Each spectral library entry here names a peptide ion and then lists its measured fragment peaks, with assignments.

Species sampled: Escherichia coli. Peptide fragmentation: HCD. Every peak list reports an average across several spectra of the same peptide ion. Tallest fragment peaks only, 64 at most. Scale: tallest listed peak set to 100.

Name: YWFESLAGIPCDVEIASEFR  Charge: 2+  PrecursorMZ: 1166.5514
[1265.5841,100] "y11"; [675.3488,75]; [1435.6885,29] "y13"; [350.1496,21] "b2"; [159.0915,19] "immonium W";
[1506.7268,19] "y14"; [788.4334,14]; [1036.5500,13]; [889.4832,13]; [950.4941,11] "y8";
[120.0809,10] "immonium F"; [631.3458,9]; [355.1601,9]; [613.3365,8]; [322.1536,8] "a2";
[555.2404,8]; [136.0756,7] "immonium Y"; [450.2377,7]; [330.1815,7]; [500.2505,7];
[379.2000,7]; [297.1549,7]; [226.1184,7]; [1378.6665,7] "y12"; [1264.6755,6];
[1480.7330,6]; [466.2670,6]; [954.4343,6] "b8"; [497.2166,6] "b3"; [322.1883,6] "y2";
[1056.4642,6]; [440.2135,6]; [502.2220,6]; [484.2807,6]; [869.3824,6];
[191.0815,6]; [463.1927,6] "int(WFE)"; [609.2988,6] "y5"; [518.2599,6]; [826.3951,6];
[474.2331,5]; [722.3859,5] "y6"; [175.1189,5] "y1"; [398.2004,5]; [147.1126,5];
[713.3120,5]; [626.2574,5] "b4"; [936.4267,5] "b8-H2O"; [657.3415,5]; [201.1234,5] "int(SL)";
[1706.8457,5] "y16"; [284.1599,5]; [278.1527,4]; [140.6165,4]; [808.3704,4] "b6-H2O";
[1619.8085,4] "y15"; [649.3647,4]; [380.1972,4]; [212.1028,4]; [587.3008,4];
[353.1805,4]; [851.4216,4] "y7"; [229.1174,4] "int(VE)"; [348.1924,4]
Assignment confidence: high

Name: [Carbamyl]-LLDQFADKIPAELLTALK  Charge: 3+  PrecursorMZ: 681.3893
[955.5810,100] "y9"; [129.1022,91] "a1"; [157.0971,46] "b1"; [478.2949,41] "y9 2+"; [660.3345,21] "b5";
[432.2822,20] "y4"; [298.1386,19] "int(PAE)"; [858.5297,19] "y8"; [270.1812,17] "b2"; [787.4904,16] "y7";
[818.4016,16]; [513.2647,16] "b4"; [244.1290,15] "int(DK)"; [244.0924,14] "int(DQ)"; [411.2230,14] "int(IPAE)";
[357.1768,13] "int(LDQ)"; [169.0971,13] "int(PA)"; [545.3654,13] "y5"; [690.3069,13]; [658.4487,12] "y6";
[1087.5729,12] "b9"; [199.1800,11] "int(LL-CO)"; [147.1126,11] "y1"; [886.9935,10] "y16 2+"; [678.3807,10];
[696.3901,10]; [141.1019,10] "int(PA-CO)"; [577.2235,9]; [331.2340,8] "y3"; [943.5321,8] "y17 2+";
[101.0713,8] "immonium Q"; [226.1178,8]; [260.1968,8] "y2"; [227.1747,8] "int(LL)"; [342.2019,8];
[731.3695,7] "b6"; [462.1950,6] "int(DQFA)"; [385.2100,6] "b3"; [809.4749,6]; [428.2494,6] "int(ADKI)";
[462.2419,6] "int(FADK)"; [132.1021,6]; [1068.6564,6] "y10"; [931.4877,5]; [297.1557,5];
[524.3065,5] "int(PAELL)"; [120.0808,5] "immonium F"; [565.2952,5]; [790.4070,5]; [820.9672,5] "y15-NH3 2+";
[607.3474,5]; [391.1598,4] "int(DQF)"; [575.3050,4]; [315.1665,4] "int(ADK)"; [504.2448,4] "int(LDQF)";
[903.4869,4]; [1070.5507,4] "b9-NH3"; [765.4557,4] "y14 2+"; [625.3540,4] "int(PAELLT)"; [130.0862,4] "y1-NH3";
[106.1777,4]; [800.3943,3]; [620.3152,3]; [399.2600,3] "int(LLTA)"
Assignment confidence: high